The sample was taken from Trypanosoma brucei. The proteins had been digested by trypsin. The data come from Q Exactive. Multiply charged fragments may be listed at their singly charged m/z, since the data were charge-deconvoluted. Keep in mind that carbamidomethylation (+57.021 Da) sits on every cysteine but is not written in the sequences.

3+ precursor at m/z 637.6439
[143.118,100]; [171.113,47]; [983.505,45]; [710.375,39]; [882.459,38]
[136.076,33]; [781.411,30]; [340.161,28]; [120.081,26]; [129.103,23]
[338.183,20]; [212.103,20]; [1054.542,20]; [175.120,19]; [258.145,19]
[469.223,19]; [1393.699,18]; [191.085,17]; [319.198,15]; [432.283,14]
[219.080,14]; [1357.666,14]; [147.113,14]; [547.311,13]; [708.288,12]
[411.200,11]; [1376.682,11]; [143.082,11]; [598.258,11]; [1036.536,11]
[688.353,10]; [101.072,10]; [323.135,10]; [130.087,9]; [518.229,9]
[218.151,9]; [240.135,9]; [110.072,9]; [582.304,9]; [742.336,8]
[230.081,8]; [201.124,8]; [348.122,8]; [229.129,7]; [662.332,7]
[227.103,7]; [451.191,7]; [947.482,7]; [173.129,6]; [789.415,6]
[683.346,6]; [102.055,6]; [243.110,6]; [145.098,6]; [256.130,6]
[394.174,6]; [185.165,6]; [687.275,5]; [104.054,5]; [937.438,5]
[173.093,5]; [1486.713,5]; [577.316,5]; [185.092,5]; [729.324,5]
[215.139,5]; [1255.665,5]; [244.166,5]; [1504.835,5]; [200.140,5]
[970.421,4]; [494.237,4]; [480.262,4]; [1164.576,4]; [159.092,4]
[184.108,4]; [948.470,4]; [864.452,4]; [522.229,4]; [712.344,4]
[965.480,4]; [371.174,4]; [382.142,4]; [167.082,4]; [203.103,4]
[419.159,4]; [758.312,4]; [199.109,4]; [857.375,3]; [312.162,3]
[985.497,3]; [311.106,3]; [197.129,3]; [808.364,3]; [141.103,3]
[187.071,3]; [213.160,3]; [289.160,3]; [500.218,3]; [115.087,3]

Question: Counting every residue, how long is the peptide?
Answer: Length: 18 residues.

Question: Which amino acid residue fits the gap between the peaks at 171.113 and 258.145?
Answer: The interval measures 87.032 and matches serine (S), residue mass 87.032.

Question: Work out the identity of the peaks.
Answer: y1 at 147.113 | y2 at 218.151 | y3 at 319.198 | y4 at 432.283 | y5 at 547.311 | y6 at 710.375 | y7 at 781.411 | y8 at 882.459 | y9 at 983.505 | y10 at 1054.542 | y13 at 1393.699 | b2 at 171.113 | b3 at 258.145 | b5 at 518.229 | b7 at 729.324 | y1-H2O at 129.103 | y1-NH3 at 130.087 | y2-H2O at 200.140 | y2-NH3 at 201.124 | y8-H2O at 864.452 | y10-H2O at 1036.536 | y13-NH3 at 1376.682 | y13-H2O 2+ at 688.353 | b3-H2O at 240.135 | b4-H2O at 371.174 | b5-H2O at 500.218 | a2 at 143.118 | int(AT-CO) at 145.098 | int(AT) at 173.093 | int(PN-CO) at 184.108 | int(TT-H2O) at 185.092 | int(SM-CO) at 191.085 | int(LT-H2O) at 197.129 | int(EP-CO) at 199.109 | int(TT) at 203.103 | int(PN) at 212.103 | int(LT) at 215.139 | int(SM) at 219.080 | int(EP) at 227.103 | int(NQ) at 243.110 | int(PNQ) at 340.161 | int(SME) at 348.122 | int(PNQA) at 411.200 | Imm-Q at 101.072 | Imm-E at 102.055 | Imm-M at 104.054 | Imm-Y at 136.076

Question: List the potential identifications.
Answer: AVSMEPNQATTAYDLTAK (0.99)

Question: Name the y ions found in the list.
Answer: y1, y2, y3, y4, y5, y6, y7, y8, y9, y10 and y13.

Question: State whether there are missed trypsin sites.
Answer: Zero.